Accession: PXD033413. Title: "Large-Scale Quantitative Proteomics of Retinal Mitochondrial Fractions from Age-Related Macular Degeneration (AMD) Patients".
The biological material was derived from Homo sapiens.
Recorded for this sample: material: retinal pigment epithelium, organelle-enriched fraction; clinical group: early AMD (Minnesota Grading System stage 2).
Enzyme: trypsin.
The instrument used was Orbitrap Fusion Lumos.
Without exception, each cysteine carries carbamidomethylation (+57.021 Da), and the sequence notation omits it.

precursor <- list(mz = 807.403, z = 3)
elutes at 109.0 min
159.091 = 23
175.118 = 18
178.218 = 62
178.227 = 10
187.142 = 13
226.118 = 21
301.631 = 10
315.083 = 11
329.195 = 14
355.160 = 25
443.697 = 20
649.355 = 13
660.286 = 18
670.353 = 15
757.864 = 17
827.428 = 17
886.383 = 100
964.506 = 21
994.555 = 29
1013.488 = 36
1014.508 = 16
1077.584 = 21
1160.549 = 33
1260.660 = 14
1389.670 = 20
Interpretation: TLSPVHTDLLWASLPECGNPGR - strong
Modifications: only the fixed ones; Calculated monoisotopic mass: 2419.1954 Da; Explained intensity: 41%; Bond coverage: 6 of 21; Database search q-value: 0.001; Species: Homo sapiens; Precursor neutral mass: 2419.187 Da
Ion assignments:
159.091 = 23 Imm-W
175.118 = 18 y1+
178.218 = 62 ?
178.227 = 10 ?
187.142 = 13 a2+
226.118 = 21 ?
301.631 = 10 ?
315.083 = 11 ?
329.195 = 14 y3+
355.160 = 25 ?
443.697 = 20 y8++
649.355 = 13 ?
660.286 = 18 y6+
670.353 = 15 ?
757.864 = 17 ?
827.428 = 17 ?
886.383 = 100 y8+
964.506 = 21 b9+
994.555 = 29 ?
1013.488 = 36 ?
1014.508 = 16 ?
1077.584 = 21 b10+
1160.549 = 33 ?
1260.660 = 14 ?
1389.670 = 20 ?